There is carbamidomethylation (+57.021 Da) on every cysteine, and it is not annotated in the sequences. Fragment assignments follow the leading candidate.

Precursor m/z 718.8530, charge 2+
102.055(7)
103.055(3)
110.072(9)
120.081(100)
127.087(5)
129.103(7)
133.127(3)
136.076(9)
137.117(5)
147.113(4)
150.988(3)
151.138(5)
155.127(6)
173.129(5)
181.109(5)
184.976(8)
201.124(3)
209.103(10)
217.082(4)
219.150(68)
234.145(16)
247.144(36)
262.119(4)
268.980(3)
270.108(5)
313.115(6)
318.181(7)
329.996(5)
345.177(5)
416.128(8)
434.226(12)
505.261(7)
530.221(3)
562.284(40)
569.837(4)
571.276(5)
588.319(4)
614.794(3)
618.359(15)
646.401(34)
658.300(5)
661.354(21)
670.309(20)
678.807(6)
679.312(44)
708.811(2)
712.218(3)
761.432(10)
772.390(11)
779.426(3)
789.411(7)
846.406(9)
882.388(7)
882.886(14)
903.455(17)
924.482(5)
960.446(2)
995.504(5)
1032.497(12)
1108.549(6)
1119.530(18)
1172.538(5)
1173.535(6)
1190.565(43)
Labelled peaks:
y1 147.113
y2 234.145
y4 434.226
y5 505.261
y6 562.284
y7 661.354
y8 789.411
y9 903.455
y10 1032.497
y11 1119.530
y12 1190.565
b2 247.144
b3 318.181
y1-H2O 129.103
y3-H2O 345.177
y8-NH3 772.390
y12-NH3 1173.535
a2 219.150
int(SE) 217.082
imm. E 102.055
imm. F 120.081
Candidates:
- FVASENQVGAAESK [99%]
Matched intensity: 58%
Source protein: NEDD4-binding protein 2 (N4BP2, Q86UW6)
Location: 102-115
Residues whose order the peaks leave open: F1-V2, A11-E12

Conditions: Source species: Homo sapiens. Recorded for this sample: material: cultured cells; method: SILAC triplex (light, medium, heavy), Q Exactive HCD DDA; mixed cell types: embryonic stem cells, embryonic stem cell-derived MSC, bone marrow-derived MSC; extract: nuclear protein fraction; fraction: 2. Method used for fragmentation: HCD.